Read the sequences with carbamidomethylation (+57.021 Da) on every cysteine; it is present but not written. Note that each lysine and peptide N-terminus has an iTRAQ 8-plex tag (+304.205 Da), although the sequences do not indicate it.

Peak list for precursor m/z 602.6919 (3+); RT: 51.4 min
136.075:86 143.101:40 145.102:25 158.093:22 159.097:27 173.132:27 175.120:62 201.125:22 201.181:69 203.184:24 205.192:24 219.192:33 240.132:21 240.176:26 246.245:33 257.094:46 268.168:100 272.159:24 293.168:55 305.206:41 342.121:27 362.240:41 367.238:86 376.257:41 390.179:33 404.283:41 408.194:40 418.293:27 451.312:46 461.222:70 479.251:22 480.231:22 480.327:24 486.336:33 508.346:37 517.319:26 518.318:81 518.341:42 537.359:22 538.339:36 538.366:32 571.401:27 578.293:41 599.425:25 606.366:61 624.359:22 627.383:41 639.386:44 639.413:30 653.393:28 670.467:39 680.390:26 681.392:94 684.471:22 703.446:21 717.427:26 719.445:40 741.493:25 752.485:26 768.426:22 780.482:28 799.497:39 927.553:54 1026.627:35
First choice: VNYVVQEAIVVIR 99%
Elemental formula: C76[13C]7H140N21[15N]O22; Matched intensity: 26%; Source protein: AP complex subunit beta (AP2B1, A0ABI7YT77); Order not fixed by the main ion series: V10-I12
Peak identities: 681.39 [b3], 136.08 [Imm-Y], 518.32 [b2], 175.12 [y1], 927.55 [y8], 404.28 [b1], 670.47 [y6], 799.50 [y7], 1026.63 [y9], 486.34 [y4], 653.39 [a3], 599.43 [y5], 158.09 [y1-NH3]

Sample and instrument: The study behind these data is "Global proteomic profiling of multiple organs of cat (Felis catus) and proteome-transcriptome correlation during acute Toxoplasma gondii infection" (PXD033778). The sample material stems from Felis catus. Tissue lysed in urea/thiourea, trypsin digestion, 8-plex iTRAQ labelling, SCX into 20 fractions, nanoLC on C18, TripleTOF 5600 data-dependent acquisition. Experimental condition: time: 7 days post-infection. Digestion: trypsin. Acquired on TripleTOF 5600.